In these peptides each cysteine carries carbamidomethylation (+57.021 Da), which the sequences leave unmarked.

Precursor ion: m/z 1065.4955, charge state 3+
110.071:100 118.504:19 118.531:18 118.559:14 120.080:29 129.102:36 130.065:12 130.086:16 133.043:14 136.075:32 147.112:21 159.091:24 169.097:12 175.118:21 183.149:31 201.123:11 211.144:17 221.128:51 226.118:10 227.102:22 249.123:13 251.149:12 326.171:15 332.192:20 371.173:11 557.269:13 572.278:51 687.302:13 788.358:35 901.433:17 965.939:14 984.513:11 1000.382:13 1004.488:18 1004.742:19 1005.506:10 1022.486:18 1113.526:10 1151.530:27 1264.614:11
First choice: no peptide assigned

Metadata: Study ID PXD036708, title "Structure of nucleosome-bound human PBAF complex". The sample derives from Homo sapiens. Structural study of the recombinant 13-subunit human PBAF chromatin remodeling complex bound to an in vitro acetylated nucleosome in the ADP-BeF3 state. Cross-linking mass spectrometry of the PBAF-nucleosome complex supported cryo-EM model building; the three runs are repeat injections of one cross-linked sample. Sample details: strain: Expi293F; material: purified recombinant PBAF complex bound to acetylated nucleosome; treatment: DSS cross-linking with ADP-BeF3. Proteolysis: trypsin. The peptide ions were fragmented by HCD; the mass spectrometer was Q Exactive.